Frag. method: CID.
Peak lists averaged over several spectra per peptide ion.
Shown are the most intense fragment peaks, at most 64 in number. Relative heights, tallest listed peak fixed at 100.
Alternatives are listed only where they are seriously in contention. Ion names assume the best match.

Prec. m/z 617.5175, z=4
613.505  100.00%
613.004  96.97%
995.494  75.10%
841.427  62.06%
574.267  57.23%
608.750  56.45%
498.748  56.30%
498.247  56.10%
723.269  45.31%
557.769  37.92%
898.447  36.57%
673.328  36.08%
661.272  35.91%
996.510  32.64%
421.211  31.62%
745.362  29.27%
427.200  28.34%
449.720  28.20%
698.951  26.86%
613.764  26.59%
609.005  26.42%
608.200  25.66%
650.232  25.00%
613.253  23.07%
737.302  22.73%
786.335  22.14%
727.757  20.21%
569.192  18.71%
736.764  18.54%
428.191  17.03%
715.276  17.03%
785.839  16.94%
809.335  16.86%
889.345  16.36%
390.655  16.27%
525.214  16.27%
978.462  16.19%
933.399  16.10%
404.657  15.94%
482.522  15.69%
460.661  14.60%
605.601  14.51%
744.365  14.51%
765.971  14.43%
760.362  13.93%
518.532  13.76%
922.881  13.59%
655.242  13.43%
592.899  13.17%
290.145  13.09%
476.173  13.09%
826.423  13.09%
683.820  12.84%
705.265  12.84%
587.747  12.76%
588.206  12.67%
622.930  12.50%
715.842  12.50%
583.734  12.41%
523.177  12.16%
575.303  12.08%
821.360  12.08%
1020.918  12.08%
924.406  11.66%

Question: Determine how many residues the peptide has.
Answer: Number of residues: 21.

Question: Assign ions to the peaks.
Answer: 290.145 y2, 404.657 b7-H2O++, 421.211 y7++, 427.200 y3, 449.720 y8++, 498.247 y9++, 498.748 y9++ 13C, 557.769 y10-H2O++, 574.267 y4, 613.004 p-H2O++++, 613.253 p-NH3++++, 673.328 y5, 698.951 y18+++, 727.757 b12-H2O++, 736.764 b12++, 737.302 y19+++, 744.365 y6, 785.839 y13++, 786.335 y13++ 13C, 821.360 y14++, 841.427 y7, 889.345 b16-NH3++, 898.447 y8, 978.462 y9-NH3, 995.494 y9, 996.510 y9 13C, 1020.918 b18++

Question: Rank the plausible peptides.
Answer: EKDNHDSAC[+57.0215]DYHPGPAVFHDR
Certainty: very strong

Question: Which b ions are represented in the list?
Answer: b12 and b18.

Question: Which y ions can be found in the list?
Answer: y2, y3, y4, y5, y6, y7, y8, y9, y13, y14, y18 and y19.

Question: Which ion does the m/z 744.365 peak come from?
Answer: The peak at m/z 744.365 belongs to y6, i.e. the last 6 residues (AVFHDR), charge 1+.